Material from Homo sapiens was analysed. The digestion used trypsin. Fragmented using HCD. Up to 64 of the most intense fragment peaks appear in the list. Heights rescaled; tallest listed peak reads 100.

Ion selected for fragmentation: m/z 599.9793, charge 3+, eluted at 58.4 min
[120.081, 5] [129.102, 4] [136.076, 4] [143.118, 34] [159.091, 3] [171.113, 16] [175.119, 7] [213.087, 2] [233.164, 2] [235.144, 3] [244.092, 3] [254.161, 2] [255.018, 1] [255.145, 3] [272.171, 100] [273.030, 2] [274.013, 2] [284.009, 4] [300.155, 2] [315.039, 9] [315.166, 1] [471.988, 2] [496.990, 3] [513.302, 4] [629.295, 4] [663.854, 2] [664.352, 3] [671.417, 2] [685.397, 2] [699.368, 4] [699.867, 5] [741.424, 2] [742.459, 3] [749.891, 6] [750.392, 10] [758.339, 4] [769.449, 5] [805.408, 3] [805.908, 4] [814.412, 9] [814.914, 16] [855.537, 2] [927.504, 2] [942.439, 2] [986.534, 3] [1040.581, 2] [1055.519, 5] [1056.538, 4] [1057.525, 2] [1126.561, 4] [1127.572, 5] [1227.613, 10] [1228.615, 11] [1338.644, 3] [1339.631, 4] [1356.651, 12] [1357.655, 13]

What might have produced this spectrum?
GLETALRWLENQDPR - very strong

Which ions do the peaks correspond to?
- 272.171: y2
- 143.118: a2
- 814.914: y13 2+ iso1
- 171.113: b2
- 750.392: y12 2+ iso1
- 814.412: y13 2+
- 175.119: y1
- 749.891: y12 2+
- 699.867: y11 2+ iso1
- 629.295: y5
- 805.908: y13-H2O 2+ iso1
- 699.368: y11 2+
- 758.339: y6
- 255.145: y2-NH3
- 664.352: y10 2+ iso1
- 244.092: int EN
- 805.408: y13-H2O 2+
- 159.091: imm(W)
- 663.854: y10 2+
- 741.424: b7
- 254.161: y2-H2O
- 213.087: int DP
- 300.155: b3
- 927.504: b8
- 1040.581: b9